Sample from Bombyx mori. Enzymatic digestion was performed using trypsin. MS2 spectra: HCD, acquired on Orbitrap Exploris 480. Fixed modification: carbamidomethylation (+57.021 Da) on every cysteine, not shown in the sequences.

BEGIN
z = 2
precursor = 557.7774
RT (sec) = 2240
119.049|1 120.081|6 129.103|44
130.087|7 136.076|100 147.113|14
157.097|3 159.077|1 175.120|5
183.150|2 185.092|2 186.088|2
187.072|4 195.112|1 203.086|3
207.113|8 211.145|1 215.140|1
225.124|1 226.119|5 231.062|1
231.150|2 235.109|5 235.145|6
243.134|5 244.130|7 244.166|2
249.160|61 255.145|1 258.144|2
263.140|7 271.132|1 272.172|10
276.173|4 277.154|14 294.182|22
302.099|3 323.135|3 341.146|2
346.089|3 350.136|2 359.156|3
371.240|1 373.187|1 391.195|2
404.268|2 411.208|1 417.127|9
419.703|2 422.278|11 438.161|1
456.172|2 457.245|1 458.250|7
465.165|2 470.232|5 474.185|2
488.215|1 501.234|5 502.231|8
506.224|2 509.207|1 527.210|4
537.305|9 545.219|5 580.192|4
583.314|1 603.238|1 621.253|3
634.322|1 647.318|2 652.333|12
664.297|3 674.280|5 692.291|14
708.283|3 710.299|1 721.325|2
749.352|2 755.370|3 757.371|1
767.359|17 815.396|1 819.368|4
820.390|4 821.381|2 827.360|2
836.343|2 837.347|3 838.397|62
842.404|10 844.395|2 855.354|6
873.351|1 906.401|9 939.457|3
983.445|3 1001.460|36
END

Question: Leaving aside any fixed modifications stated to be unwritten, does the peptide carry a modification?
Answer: The answer is no.

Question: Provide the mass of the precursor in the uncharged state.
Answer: 1113.540 Da [(m/z − 1.00728) × 2].

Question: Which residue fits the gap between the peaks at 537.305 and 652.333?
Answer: Here the gap is 115.028, a match for aspartate (D) with its residue mass of 115.027.

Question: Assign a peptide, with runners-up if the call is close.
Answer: IYADDDKFK
Estimated probability: 0.99

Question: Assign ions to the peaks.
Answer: immonium Y 136.08, y7 838.40, a2 249.16, y1-H2O 129.10, y8 1001.46, y2 294.18, y6 767.36, b2 277.15, y1 147.11, y5 652.33, y3 422.28, y4 537.31, ADDD internal 417.13, YA-CO internal 207.11, y1-NH3 130.09, DK internal 244.13, immonium F 120.08, y8^2+ 501.23, YA internal 235.11, y7-H2O 820.39, y2-H2O 276.17, AD internal 187.07, ADD internal 302.10, y8-H2O 983.45, DDK internal 359.16, DDD internal 346.09, DDKF internal 506.22, DDDK internal 474.19, YAD internal 350.14, y6-H2O 749.35, YADD internal 465.17, y3-H2O 404.27, y7^2+ 419.70, AD-CO internal 159.08, DD internal 231.06, y5-H2O 634.32
Looks chimeric with: LPSGDEM[Oxidation]PVR (2+, m/z 558.77): y1 175.12, b2 211.15, y3 371.24, y5 647.32, y7 819.37, y8 906.40